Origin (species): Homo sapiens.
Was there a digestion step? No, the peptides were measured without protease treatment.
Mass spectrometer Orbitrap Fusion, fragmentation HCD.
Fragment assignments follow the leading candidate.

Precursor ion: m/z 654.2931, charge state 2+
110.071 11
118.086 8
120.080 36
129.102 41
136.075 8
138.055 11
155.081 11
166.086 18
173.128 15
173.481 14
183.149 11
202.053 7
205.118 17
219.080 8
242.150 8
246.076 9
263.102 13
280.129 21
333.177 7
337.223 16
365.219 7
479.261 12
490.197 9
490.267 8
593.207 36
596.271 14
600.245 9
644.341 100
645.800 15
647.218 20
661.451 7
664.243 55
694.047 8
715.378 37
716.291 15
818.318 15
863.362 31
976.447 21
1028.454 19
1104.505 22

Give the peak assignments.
[(644.341, "y6"), (664.243, "b6"), (715.378, "y7"), (120.080, "imm F"), (593.207, "b5"), (280.129, "y2"), (647.218, "b6-NH3"), (1028.454, "b10"), (166.086, "y1"), (818.318, "b8"), (263.102, "y2-NH3"), (479.261, "int. PGPIN"), (155.081, "b2-CH4SO"), (600.245, "b6-CH4SO"), (219.080, "b2"), (490.267, "y4"), (365.219, "int. PGPI")]

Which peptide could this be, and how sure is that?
{"AM[Oxidation]MNEAPGPINF": 0.95}

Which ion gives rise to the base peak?
The signal at m/z 644.341 corresponds to y6, namely the last 6 residues (PGPINF), charge 1+.

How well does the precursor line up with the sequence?
That is an error of +2.3 ppm, since the calculated m/z is 654.2916.

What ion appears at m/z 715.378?
The m/z 715.378 peak is y7, meaning the last 7 residues (APGPINF), charge 1+.

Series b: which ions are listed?
b2, b5, b6, b8 and b10.